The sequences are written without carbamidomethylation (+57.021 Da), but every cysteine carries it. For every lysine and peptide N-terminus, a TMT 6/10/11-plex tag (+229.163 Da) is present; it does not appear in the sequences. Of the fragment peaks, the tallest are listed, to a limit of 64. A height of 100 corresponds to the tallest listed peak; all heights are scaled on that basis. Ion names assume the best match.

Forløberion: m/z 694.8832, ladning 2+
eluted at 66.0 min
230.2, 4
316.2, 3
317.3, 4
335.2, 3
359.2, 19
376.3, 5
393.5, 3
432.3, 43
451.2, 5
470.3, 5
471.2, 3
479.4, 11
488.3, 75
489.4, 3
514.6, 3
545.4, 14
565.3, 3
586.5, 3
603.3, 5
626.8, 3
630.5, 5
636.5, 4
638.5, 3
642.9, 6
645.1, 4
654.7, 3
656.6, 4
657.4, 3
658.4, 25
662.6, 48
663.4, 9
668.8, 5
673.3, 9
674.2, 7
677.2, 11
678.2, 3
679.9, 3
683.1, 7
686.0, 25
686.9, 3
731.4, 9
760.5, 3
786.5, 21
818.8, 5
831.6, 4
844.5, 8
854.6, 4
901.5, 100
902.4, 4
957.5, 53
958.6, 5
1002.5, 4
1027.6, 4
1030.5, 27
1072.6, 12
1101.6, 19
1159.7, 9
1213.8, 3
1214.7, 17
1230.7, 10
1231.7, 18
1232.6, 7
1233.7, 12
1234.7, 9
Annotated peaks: 317.3: b1 | 359.2: y3 | 432.3: b2 | 479.4: y8^2 | 488.3: y4 | 489.4: y4+i | 545.4: b3 | 603.3: y5 | 630.5: a4 | 658.4: b4 | 686.0: precursor-H2O^2 | 731.4: y6 | 786.5: b5 | 844.5: y7 | 901.5: b6 | 902.4: b6+i | 957.5: y8 | 958.6: y8+i | 1002.5: a7 | 1030.5: b7 | 1072.6: y9 | 1101.6: b8 | 1214.7: b9
Best candidate: SDLIQDEALR, probability 99%
Mods: only the fixed ones
Molecular formula: C56[13C]4H102N15[15N]O21
Calculated mass: 1387.7510 Da
Intensity explained: 66%
Backbone bonds with an ion: 9 of 9
Taxon: Homo sapiens
Stretches of unproven order: none

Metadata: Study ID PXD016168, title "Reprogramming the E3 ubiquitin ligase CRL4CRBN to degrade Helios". The biological material was derived from Homo sapiens. The sample: run type: fraction series; strain: Jurkat; material: cells; health: T-cell acute lymphoblastic leukemia cell line; time: 4 hours; tmt channels: vehicle (DMSO) x3, ALV1 1 µM, ALV2 1 µM; fraction: 8. The proteins were cleaved with trypsin. Tandem mass spectra were obtained on Orbitrap Fusion Lumos by means of CID fragmentation. Fragments were measured at unit resolution, so match them within 0.5 m/z.